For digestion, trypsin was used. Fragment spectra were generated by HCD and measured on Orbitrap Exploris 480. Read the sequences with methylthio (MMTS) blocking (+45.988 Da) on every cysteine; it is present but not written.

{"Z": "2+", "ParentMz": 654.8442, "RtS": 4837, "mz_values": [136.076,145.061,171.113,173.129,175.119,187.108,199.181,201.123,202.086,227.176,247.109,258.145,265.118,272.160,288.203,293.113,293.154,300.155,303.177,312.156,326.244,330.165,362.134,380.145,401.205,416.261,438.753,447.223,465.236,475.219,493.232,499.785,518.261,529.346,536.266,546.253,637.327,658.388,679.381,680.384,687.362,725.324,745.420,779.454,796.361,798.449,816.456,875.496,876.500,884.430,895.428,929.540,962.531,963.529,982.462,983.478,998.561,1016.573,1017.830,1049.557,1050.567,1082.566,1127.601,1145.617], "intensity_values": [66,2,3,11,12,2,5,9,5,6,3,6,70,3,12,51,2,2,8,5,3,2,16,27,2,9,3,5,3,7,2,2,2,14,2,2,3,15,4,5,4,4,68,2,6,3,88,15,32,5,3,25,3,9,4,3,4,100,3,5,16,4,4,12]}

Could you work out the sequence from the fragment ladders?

Precursor record: m/z 654.8442 | charge 2+ | neutral mass 1307.674 Da.

y-ion ladder, read starting at the C-terminus, from H2O plus a proton (19.018):
y1 175.119: +156.101 = R
y2 303.177: +128.058 = Q
y3 416.261: +113.084 = L/I
y4 529.346: +113.085 = L/I
y5 658.388: +129.042 = E
y6 745.420: +87.032 = S
y7 816.456: +71.036 = A
y8 929.540: +113.084 = L/I
y9 1016.573: +87.033 = S
y10 1145.617: +129.044 = E
From the end of the y ladder to the whole peptide (MH+): 163.06 = Y

In the b series, reading runs from the N-terminus and begins at a proton (1.007):
b2 293.113: +292.106 = possibly E + Y (order not shown)
b3 380.145: +87.032 = S
b4 493.232: +113.087 = L/I

It matches YESLASELLQR, which is 1307.672 Da by calculation. Note that the steps do not separate L from I.

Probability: 99%
Explained peaks:
* 136.076 = immonium Y
* 173.129 = int SL-CO
* 175.119 = y1
* 199.181 = int LL-CO
* 201.123 = int SL
* 227.176 = int LL
* 265.118 = a2
* 272.160 = int SLA
* 293.113 = b2
* 303.177 = y2
* 312.156 = int ESL-H2O
* 330.165 = int ESL
* 362.134 = b3-H2O
* 380.145 = b3
* 401.205 = int ESLA
* 416.261 = y3
* 465.236 = a4
* 475.219 = b4-H2O
* 493.232 = b4
* 499.785 = y9-H2O^2+
* 529.346 = y4
* 546.253 = b5-H2O
* 658.388 = y5
* 745.420 = y6
* 798.449 = y7-H2O
* 816.456 = y7
* 929.540 = y8
* 998.561 = y9-H2O
* 1016.573 = y9
* 1127.601 = y10-H2O
* 1145.617 = y10